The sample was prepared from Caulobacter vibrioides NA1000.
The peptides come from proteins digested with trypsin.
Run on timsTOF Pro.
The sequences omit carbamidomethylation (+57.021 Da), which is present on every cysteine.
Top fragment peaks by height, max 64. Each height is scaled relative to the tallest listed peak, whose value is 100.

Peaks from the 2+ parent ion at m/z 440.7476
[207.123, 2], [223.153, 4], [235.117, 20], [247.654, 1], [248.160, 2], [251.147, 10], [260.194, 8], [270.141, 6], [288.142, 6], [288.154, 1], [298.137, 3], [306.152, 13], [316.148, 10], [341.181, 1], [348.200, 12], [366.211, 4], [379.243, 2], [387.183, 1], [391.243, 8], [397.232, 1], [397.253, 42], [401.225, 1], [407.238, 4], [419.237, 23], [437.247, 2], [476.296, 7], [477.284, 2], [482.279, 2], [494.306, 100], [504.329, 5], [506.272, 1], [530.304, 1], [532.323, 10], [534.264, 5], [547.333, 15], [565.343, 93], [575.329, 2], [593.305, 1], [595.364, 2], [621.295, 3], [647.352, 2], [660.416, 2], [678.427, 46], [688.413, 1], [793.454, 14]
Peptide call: SDIAPHLK
Est. probability: 99%
Modifications: none | Molecular formula: C39H65N11O12 | Mass error: -0.9 ppm | Bonds covered: 6 of 7 | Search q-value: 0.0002 | Neutral mass: 879.481 Da | Residues the ladder does not order: L7-K8
Fragment assignments:
- y2+, 260.194
- y3+, 397.253
- y4+, 494.306
- y4++, 247.654
- y5+, 565.343
- y6+, 678.427
- y7+, 793.454
- y7++, 397.232
- b3+, 316.148
- b4+, 387.183
- b6+, 621.295
- y3-H2O+, 379.243
- y4-H2O+, 476.296
- y4-NH3+, 477.284
- b3-H2O+, 298.137
- a3+, 288.154
- internal PH-CO, 207.123
- internal HL-CO, 223.153
- internal PH, 235.117
- internal HL, 251.147
- internal APH, 306.152
- internal PHL, 348.200
- internal IAPH, 419.237